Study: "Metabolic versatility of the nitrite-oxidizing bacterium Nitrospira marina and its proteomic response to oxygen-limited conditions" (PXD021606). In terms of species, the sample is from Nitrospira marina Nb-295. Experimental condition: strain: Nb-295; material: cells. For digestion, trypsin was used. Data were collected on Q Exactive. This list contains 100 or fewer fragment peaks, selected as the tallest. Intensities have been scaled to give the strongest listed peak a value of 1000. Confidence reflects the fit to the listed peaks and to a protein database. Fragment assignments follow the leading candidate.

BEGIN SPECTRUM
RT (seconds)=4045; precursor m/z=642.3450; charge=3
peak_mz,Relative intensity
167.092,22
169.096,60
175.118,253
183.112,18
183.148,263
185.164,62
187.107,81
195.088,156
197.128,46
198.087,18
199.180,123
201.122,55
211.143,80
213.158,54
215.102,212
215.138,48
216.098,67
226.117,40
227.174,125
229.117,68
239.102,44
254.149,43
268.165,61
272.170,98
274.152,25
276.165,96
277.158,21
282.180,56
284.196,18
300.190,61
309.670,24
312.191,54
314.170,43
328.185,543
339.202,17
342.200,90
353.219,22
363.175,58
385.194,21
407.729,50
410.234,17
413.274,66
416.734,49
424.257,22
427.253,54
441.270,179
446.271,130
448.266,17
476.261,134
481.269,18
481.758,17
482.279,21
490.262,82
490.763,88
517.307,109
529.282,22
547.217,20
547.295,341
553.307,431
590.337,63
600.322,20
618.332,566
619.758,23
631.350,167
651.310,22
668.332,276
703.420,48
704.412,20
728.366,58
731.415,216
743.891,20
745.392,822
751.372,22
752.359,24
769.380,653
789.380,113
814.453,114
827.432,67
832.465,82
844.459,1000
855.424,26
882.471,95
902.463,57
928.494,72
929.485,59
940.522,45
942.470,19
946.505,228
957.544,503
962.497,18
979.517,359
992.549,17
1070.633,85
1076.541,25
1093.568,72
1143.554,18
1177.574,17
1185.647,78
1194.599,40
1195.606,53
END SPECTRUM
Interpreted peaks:
- 175.118: y1
- 385.194: b7^2
- 407.729: y8-H2O^2
- 416.734: y8^2
- 490.262: b9^2
- 490.763: b9^2 M+1
- 517.307: y5
- 547.295: y16^3
- 751.372: b7-H2O
- 752.359: b7-NH3
- 769.380: b7
- 814.453: y8-H2O
- 832.465: y8
- 882.471: b8
- 928.494: y9-H2O
- 929.485: y9-NH3
- 946.505: y9
- 962.497: b9-NH3
- 979.517: b9
- 1076.541: b10-NH3
- 1093.568: b10
Call: REGEPLSLPNPFATAGLR
Confidence: 0.65
Measured neutral mass: 1924.013 Da